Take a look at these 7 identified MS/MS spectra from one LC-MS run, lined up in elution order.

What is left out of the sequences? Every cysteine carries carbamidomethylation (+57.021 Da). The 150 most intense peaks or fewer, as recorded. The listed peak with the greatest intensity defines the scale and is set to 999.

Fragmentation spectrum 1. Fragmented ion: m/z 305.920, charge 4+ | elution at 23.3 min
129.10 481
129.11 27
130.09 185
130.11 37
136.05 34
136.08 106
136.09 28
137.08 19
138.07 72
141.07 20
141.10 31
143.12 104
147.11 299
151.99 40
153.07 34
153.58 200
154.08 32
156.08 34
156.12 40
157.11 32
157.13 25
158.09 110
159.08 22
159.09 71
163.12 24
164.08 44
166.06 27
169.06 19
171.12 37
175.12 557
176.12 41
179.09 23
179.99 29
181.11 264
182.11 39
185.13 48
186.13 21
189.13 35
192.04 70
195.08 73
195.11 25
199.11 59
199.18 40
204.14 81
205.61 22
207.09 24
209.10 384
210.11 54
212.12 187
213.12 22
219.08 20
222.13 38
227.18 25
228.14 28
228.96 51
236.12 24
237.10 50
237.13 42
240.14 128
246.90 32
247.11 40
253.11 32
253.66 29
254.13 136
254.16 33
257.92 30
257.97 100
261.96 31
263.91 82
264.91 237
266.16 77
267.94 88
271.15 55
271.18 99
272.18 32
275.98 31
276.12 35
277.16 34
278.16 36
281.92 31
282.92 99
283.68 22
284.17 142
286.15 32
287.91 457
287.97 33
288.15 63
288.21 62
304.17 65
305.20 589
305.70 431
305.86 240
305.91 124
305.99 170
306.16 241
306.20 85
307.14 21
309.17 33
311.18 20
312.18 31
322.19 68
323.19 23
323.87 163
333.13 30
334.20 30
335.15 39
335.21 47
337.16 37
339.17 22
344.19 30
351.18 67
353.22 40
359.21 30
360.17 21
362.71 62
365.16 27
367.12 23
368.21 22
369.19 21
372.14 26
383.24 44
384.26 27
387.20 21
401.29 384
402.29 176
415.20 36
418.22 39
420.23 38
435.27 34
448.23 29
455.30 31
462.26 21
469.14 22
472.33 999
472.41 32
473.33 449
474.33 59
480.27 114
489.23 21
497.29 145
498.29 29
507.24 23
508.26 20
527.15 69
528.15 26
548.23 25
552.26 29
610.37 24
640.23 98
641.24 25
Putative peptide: NRPEGGLNVHK
Reliability: 90%
Formula: C51H85N19O16 | Monoisotopic mass: 1219.6422 Da | Share of listed intensity explained: 16% | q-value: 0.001 | Source protein: Malic enzyme (100101182, A0A8R2GBT1) | Taxon: Bombyx mori
Annotated peaks: 147.11 = y_1; 284.17 = y_2; 383.24 = y_3; 497.29 = y_4; 610.37 = y_5; 334.20 = y_6(2+); 362.71 = y_7(2+); 271.15 = b_2; 136.08 = b_2(2+); 368.21 = b_3; 129.10 = y_1-18; 130.09 = y_1-17; 266.16 = y_2-18; 480.27 = y_4-17; 418.22 = y_8-18(2+); 254.13 = b_2-17; 351.18 = b_3-17; 129.11 = imm. R; 130.11 = y_1-18 iso1

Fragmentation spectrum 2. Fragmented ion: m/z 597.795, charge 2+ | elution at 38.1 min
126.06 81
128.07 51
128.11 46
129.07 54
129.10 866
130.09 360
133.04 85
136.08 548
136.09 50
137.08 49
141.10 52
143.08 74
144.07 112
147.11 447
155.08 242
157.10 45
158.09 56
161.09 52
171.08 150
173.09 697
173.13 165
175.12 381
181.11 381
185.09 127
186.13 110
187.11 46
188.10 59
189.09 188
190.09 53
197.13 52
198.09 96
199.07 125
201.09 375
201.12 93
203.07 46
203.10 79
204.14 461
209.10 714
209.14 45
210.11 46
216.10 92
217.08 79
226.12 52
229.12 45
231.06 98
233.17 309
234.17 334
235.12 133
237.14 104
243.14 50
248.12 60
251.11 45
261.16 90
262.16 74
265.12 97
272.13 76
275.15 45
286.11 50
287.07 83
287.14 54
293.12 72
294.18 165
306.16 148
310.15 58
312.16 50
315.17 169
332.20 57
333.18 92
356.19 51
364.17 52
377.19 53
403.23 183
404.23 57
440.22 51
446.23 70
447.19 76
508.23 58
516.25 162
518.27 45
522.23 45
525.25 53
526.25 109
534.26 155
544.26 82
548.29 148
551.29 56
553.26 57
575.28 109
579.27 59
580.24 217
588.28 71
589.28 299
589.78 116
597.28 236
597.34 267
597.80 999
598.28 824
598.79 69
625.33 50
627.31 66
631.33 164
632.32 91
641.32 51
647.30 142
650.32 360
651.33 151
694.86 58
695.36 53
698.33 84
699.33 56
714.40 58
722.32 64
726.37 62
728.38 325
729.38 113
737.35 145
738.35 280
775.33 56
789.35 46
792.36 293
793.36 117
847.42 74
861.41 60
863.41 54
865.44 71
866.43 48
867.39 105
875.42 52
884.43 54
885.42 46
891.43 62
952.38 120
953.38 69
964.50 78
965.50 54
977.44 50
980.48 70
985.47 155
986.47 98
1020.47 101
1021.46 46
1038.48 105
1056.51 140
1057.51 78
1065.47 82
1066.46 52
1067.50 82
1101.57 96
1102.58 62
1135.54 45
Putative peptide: RYIDEDVER
Reliability: 98%
Formula: C50H79N15O19 | Monoisotopic mass: 1193.5677 Da | Share of listed intensity explained: 19% | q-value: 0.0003
Annotated peaks: 175.12 = y_1; 403.23 = y_3; 518.27 = y_4; 647.30 = y_5; 875.42 = y_7; 1038.48 = y_8; 548.29 = b_4; 792.36 = b_6; 891.43 = b_7; 1020.47 = b_8; 158.09 = y_1-17; 287.14 = y_2-17; 1021.46 = y_8-17; 775.33 = b_6-17; 589.28 = prec-17(2+); 597.80 = prec(2+); 136.08 = imm. Y; 137.08 = imm. Y iso1; 404.23 = y_3 iso1; 589.78 = prec-17(2+) iso1; 793.36 = b_6 iso1
Probable second peptide in the scan: QSLEYENQGK (2+), giving 147.11 = y_1; 204.14 = y_2; 216.10 = b_2; 332.20 = y_3; 575.28 = y_5; 738.35 = y_6; 867.39 = y_7; 980.48 = y_8

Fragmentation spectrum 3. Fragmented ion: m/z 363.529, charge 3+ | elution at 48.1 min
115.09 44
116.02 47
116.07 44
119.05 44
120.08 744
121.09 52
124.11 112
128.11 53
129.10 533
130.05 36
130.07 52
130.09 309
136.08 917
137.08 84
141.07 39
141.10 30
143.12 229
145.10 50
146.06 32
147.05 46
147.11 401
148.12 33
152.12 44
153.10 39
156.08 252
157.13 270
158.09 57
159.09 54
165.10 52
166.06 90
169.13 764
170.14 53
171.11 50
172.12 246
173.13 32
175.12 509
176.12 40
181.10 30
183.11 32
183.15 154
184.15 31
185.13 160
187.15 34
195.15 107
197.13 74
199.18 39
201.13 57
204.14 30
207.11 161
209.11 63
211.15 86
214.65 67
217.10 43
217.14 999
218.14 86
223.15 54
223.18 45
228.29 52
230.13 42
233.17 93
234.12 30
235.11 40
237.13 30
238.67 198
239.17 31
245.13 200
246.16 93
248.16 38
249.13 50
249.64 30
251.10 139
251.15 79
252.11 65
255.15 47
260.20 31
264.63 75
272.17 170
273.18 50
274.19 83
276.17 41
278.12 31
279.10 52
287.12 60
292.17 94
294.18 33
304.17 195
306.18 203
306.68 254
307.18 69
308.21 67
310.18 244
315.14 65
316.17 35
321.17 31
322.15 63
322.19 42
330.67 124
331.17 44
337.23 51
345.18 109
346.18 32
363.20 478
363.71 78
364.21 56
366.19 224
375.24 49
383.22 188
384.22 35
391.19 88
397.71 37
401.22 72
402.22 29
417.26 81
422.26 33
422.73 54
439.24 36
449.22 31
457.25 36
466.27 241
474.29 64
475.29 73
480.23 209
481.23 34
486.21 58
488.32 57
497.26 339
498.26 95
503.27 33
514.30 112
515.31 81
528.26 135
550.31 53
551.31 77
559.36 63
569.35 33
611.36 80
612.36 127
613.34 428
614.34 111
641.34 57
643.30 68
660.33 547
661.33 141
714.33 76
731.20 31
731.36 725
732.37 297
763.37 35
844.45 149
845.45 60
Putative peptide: IMLAYNHAR
Reliability: 99%
Formula: C48H77N15O12S | Monoisotopic mass: 1087.5597 Da | Share of listed intensity explained: 36% | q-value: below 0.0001 | Source protein: Heparan-alpha-glucosaminide N-acetyltransferase (A0A8R2M444) | Taxon: Bombyx mori
Annotated peaks: 175.12 = y_1; 246.16 = y_2; 383.22 = y_3; 497.26 = y_4; 249.13 = y_4(2+); 660.33 = y_5; 330.67 = y_5(2+); 731.36 = y_6; 366.19 = y_6(2+); 844.45 = y_7; 422.73 = y_7(2+); 245.13 = b_2; 158.09 = y_1-17; 480.23 = y_4-17; 643.30 = y_5-17; 322.15 = y_5-17(2+); 714.33 = y_6-17; 449.22 = b_8-17(2+); 217.14 = a_2; 316.17 = internal-MLA; 486.21 = internal-AYNH; 136.08 = imm. Y; 137.08 = imm. Y iso1; 176.12 = y_1 iso1; 218.14 = a_2 iso1; 249.64 = y_4(2+) iso1; 331.17 = y_5(2+) iso1; 384.22 = y_3 iso1; 481.23 = y_4-17 iso1; 498.26 = y_4 iso1; 661.33 = y_5 iso1; 732.37 = y_6 iso1; 845.45 = y_7 iso1

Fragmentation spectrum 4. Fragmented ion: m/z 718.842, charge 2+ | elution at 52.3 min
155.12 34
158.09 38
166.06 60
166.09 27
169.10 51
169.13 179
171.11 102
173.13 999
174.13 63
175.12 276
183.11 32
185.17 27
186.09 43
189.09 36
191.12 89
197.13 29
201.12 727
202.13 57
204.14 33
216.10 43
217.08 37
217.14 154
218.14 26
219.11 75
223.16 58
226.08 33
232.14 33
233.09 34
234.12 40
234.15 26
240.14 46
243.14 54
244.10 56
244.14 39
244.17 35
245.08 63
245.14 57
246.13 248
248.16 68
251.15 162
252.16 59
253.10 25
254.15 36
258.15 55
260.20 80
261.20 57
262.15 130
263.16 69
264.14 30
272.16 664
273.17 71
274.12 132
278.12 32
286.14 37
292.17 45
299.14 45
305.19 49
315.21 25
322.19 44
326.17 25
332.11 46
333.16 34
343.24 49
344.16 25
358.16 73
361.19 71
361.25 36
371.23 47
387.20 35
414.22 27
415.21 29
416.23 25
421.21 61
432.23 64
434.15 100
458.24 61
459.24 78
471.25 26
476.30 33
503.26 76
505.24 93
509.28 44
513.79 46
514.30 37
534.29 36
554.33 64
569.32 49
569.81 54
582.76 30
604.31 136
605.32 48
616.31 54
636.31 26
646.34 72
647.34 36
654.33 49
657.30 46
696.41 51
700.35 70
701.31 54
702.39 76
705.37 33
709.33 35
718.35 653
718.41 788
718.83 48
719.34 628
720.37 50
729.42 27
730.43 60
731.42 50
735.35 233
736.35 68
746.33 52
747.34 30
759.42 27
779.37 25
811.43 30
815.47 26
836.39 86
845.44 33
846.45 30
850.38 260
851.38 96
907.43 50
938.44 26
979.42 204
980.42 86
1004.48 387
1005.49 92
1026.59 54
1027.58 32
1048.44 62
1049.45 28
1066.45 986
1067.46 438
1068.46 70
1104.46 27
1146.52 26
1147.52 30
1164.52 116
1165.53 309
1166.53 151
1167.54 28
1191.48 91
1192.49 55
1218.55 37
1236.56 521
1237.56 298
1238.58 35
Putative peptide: TVAVSEDMTAAGER
Reliability: 99%
Formula: C57H97N17O24S | Monoisotopic mass: 1435.6613 Da | Share of listed intensity explained: 49% | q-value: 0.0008
Annotated peaks: 175.12 = y_1; 361.19 = y_3; 432.23 = y_4; 503.26 = y_5; 604.31 = y_6; 735.35 = y_7; 850.38 = y_8; 979.42 = y_9; 1066.45 = y_10; 1165.53 = y_11; 1236.56 = y_12; 201.12 = b_2; 272.16 = b_3; 371.23 = b_4; 158.09 = y_1-17; 344.16 = y_3-17; 414.22 = y_4-18; 1048.44 = y_10-18; 1147.52 = y_11-18; 1218.55 = y_12-18; 183.11 = b_2-18; 254.15 = b_3-18; 173.13 = a_2; 244.17 = a_3; 171.11 = internal-VA; 189.09 = internal-SE-28; 217.08 = internal-SE; 240.14 = internal-AVS-18; 245.08 = internal-ED; 258.15 = internal-AVS; 332.11 = internal-SED; 174.13 = a_2 iso1; 202.13 = b_2 iso1; 273.17 = b_3 iso1; 736.35 = y_7 iso1; 851.38 = y_8 iso1; 980.42 = y_9 iso1; 1049.45 = y_10-18 iso1; 1067.46 = y_10 iso1; 1068.46 = y_10 iso2; 1166.53 = y_11 iso1; 1167.54 = y_11 iso2; 1237.56 = y_12 iso1; 1238.58 = y_12 iso2

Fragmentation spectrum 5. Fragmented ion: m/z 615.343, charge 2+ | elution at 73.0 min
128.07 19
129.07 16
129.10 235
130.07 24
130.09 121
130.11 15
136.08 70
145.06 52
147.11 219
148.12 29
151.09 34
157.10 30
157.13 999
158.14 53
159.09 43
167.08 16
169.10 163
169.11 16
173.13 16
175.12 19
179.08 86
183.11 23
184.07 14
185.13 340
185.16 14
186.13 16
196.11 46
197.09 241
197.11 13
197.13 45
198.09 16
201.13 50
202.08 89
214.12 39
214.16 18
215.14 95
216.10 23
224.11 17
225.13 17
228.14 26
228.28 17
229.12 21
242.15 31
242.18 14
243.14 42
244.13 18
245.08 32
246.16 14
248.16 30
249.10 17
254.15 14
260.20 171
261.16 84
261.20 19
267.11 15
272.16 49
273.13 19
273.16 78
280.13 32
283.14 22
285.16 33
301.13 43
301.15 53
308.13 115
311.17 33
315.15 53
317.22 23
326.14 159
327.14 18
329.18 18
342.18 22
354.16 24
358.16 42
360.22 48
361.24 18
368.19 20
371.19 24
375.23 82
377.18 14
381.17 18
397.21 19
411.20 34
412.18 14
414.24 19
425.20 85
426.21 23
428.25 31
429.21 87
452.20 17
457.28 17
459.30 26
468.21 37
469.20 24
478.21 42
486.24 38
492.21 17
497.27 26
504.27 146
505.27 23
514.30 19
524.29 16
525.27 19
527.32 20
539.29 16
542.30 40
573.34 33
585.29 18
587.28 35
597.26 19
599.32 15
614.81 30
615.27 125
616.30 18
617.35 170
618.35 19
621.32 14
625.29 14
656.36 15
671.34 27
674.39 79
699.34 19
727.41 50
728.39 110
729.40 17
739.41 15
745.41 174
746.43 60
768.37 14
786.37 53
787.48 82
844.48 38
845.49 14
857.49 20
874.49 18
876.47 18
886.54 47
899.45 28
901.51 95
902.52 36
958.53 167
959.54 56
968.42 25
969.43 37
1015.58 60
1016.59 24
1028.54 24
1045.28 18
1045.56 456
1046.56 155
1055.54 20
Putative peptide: ALSGGVQIEDLK
Reliability: 99%
Formula: C53H92N14O19 | Monoisotopic mass: 1228.6663 Da | Share of listed intensity explained: 58% | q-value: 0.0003 | Source protein: FK506-binding protein (FKBP45, Q4JI71) | Taxon: Bombyx mori
Annotated peaks: 147.11 = y_1; 260.20 = y_2; 375.23 = y_3; 504.27 = y_4; 617.35 = y_5; 745.41 = y_6; 844.48 = y_7; 901.51 = y_8; 958.53 = y_9; 1045.56 = y_10; 185.13 = b_2; 272.16 = b_3; 329.18 = b_4; 129.10 = y_1-18; 130.09 = y_1-17; 727.41 = y_6-18; 728.39 = y_6-17; 1028.54 = y_10-17; 254.15 = b_3-18; 311.17 = b_4-18; 368.19 = b_5-18; 157.13 = a_2; 145.06 = internal-SG; 157.10 = internal-GV; 173.13 = internal-LS-28; 183.11 = internal-LS-18; 184.07 = internal-SGG-18; 201.13 = internal-LS; 202.08 = internal-SGG; 214.12 = internal-GGV; 214.16 = internal-QI-28; 215.14 = internal-IE-28; 225.13 = internal-IE-18; 228.14 = internal-VQ; 229.12 = internal-DL; 242.15 = internal-QI; 243.14 = internal-IE; 245.08 = internal-ED; 285.16 = internal-GVQ; 301.15 = internal-SGGV; 342.18 = internal-GGVQ; 358.16 = internal-IED; 371.19 = internal-QIE; 130.11 = y_1-18 iso1; 148.12 = y_1 iso1; 158.14 = a_2 iso1; 261.20 = y_2 iso1; 505.27 = y_4 iso1; 618.35 = y_5 iso1; 845.49 = y_7 iso1; 902.52 = y_8 iso1; 959.54 = y_9 iso1; 1046.56 = y_10 iso1

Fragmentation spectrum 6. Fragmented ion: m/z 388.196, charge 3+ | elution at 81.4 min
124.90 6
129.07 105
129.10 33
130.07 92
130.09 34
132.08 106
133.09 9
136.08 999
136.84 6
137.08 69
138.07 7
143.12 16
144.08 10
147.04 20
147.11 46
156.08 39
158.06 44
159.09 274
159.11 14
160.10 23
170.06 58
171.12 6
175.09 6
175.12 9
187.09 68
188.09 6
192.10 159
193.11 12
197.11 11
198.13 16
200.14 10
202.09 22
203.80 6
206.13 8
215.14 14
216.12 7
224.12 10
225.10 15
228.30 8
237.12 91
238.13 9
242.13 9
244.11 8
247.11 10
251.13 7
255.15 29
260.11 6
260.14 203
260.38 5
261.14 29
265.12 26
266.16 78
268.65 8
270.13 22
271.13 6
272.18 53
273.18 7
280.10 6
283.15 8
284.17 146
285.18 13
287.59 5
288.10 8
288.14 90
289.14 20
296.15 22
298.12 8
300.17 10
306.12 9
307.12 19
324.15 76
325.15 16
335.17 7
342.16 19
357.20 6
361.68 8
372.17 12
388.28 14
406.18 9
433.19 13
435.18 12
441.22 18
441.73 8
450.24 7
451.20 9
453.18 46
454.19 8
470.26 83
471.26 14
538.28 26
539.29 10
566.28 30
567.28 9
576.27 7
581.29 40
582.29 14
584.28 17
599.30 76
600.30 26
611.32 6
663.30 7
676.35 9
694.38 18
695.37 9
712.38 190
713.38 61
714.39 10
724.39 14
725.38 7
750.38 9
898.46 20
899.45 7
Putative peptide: YTWLEWHK
Reliability: 99%
Formula: C58H75N13O13 | Monoisotopic mass: 1161.5607 Da | Share of listed intensity explained: 69% | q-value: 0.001 | Source protein: Angiotensin-converting enzyme (B9X255) | Taxon: Bombyx mori
Annotated peaks: 147.11 = y_1; 284.17 = y_2; 470.26 = y_3; 599.30 = y_4; 712.38 = y_5; 898.46 = y_6; 265.12 = b_2; 451.20 = b_3; 129.10 = y_1-18; 130.09 = y_1-17; 266.16 = y_2-18; 581.29 = y_4-18; 694.38 = y_5-18; 441.22 = y_6-17(2+); 247.11 = b_2-18; 433.19 = b_3-18; 237.12 = a_2; 260.14 = internal-TW-28; 270.13 = internal-TW-18; 272.18 = internal-WL-28; 288.14 = internal-TW; 296.15 = internal-WH-28; 300.17 = internal-WL; 324.15 = internal-WH; 566.28 = internal-LEWH; 136.08 = imm. Y; 159.09 = imm. W; 137.08 = imm. Y iso1; 160.10 = imm. W iso1; 238.13 = a_2 iso1; 261.14 = internal-TW-28 iso1; 271.13 = internal-TW-18 iso1; 273.18 = internal-WL-28 iso1; 285.18 = y_2 iso1; 289.14 = internal-TW iso1; 325.15 = internal-WH iso1; 441.73 = y_6-17(2+) iso1; 471.26 = y_3 iso1; 567.28 = internal-LEWH iso1; 600.30 = y_4 iso1; 713.38 = y_5 iso1; 714.39 = y_5 iso2

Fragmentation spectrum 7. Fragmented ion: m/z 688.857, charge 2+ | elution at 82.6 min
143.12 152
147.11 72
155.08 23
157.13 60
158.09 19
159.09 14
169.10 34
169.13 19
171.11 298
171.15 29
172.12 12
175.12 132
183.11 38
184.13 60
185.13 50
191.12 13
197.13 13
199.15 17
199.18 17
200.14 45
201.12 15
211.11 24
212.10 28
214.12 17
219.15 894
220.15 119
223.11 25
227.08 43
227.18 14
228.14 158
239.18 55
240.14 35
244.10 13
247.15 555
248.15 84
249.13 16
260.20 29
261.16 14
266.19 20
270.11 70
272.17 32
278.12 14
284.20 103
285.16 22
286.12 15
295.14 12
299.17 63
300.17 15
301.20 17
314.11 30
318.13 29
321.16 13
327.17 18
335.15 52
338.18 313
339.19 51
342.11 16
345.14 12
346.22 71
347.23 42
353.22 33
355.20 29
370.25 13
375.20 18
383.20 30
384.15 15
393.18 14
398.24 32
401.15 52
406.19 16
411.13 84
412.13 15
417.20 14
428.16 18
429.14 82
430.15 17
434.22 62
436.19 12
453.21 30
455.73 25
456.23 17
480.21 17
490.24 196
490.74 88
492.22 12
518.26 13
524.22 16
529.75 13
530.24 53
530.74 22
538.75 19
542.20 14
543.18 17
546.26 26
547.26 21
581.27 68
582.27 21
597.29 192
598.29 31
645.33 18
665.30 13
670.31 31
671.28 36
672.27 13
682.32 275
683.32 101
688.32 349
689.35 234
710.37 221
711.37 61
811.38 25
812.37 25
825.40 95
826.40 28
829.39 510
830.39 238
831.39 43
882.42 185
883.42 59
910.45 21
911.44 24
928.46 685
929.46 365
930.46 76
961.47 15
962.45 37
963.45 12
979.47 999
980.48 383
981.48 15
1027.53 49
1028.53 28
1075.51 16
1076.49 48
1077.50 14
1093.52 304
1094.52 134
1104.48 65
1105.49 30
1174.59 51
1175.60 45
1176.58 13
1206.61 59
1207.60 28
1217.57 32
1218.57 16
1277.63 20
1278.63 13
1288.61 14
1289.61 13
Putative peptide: VAINPGDIYVCR
Reliability: 99%
Formula: C60H97N17O18S | Monoisotopic mass: 1375.6918 Da | Share of listed intensity explained: 37% | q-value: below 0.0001 | Source protein: CS domain-containing protein (101739345, A0A8R2AJ54) | Taxon: Bombyx mori
Annotated peaks: 175.12 = y_1; 335.15 = y_2; 434.22 = y_3; 597.29 = y_4; 710.37 = y_5; 825.40 = y_6; 882.42 = y_7; 979.47 = y_8; 490.24 = y_8(2+); 1093.52 = y_9; 1206.61 = y_10; 1277.63 = y_11; 171.11 = b_2; 284.20 = b_3; 398.24 = b_4; 158.09 = y_1-17; 318.13 = y_2-17; 417.20 = y_3-17; 961.47 = y_8-18; 962.45 = y_8-17; 1075.51 = y_9-18; 1076.49 = y_9-17; 538.75 = y_9-17(2+); 266.19 = b_3-18; 143.12 = a_2; 370.25 = a_4; 270.11 = internal-PGD; 299.17 = internal-AIN; 383.20 = internal-PGDI; 384.15 = internal-NPGD; 546.26 = internal-PGDIY; 645.33 = internal-PGDIYV; 172.12 = b_2 iso1; 490.74 = y_8(2+) iso1; 598.29 = y_4 iso1; 711.37 = y_5 iso1; 826.40 = y_6 iso1; 883.42 = y_7 iso1; 963.45 = y_8-17 iso1; 980.48 = y_8 iso1; 981.48 = y_8 iso2; 1094.52 = y_9 iso1; 1207.60 = y_10 iso1; 1278.63 = y_11 iso1

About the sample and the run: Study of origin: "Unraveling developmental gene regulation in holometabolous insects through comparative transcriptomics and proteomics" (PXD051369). Organism of origin: Bombyx mori. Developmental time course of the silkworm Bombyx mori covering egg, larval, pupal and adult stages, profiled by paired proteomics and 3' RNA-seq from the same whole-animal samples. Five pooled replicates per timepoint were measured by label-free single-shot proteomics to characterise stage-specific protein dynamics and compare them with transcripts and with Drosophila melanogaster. Sample conditions: material: whole animal; time: egg, freshly laid (white); stage: egg. The peptides result from digestion with trypsin. MS instrument: Orbitrap Exploris 480 | fragmentation: HCD.